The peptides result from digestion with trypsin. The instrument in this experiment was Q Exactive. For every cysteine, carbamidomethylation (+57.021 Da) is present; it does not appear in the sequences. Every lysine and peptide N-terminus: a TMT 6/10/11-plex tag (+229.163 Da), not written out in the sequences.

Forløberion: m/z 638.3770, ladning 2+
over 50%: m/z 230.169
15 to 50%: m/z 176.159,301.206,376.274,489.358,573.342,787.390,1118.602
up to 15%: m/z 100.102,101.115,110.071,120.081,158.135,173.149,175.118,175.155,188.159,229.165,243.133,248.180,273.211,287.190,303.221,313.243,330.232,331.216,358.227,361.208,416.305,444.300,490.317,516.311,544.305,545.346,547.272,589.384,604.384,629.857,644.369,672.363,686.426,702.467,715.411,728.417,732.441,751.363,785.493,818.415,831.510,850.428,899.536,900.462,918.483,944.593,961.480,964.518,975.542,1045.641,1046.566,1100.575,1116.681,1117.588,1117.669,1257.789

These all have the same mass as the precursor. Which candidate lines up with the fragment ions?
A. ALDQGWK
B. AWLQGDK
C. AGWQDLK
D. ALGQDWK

C (AGWQDLK). A count of matched b and y ions gives 4 for A, 5 for B, 10 for C and 4 for D.

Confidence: 0.99
What each peak is: intact tag 230.169; a1 273.211; b1 301.206; a2 330.232; b2 358.227; y1 376.274; y2 489.358; a3 516.311; b3 544.305; y3 604.384; precursor-NH3++ 629.857; a4 644.369; b4 672.363; y4-NH3 715.411; y4 732.441; b5 787.390; y6 975.542